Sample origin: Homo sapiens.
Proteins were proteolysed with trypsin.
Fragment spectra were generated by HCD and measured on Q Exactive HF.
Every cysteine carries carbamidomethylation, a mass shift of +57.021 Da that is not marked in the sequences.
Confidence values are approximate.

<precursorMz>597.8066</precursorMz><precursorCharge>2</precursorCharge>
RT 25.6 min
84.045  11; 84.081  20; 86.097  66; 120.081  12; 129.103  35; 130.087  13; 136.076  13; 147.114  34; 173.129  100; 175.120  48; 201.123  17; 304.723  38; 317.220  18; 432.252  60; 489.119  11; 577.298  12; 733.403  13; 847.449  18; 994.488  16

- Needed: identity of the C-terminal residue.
  Lysine, written K.

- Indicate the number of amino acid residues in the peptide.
  It has 11 residues.

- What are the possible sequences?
  SLM(ox)NSTIN(deam)GIK - 98%

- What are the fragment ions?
  84.081  K-NH3 immonium
86.097  L/I immonium
129.103  y1-H2O
130.087  y1-NH3
147.114  y1
173.129  a2
201.123  b2
317.220  y3
432.252  y4
733.403  y7
847.449  y8
994.488  y9

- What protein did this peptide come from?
  Unconventional myosin-Vc (MYO5C, Q9NQX4), residues 1418 to 1428.

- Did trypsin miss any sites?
  No missed sites.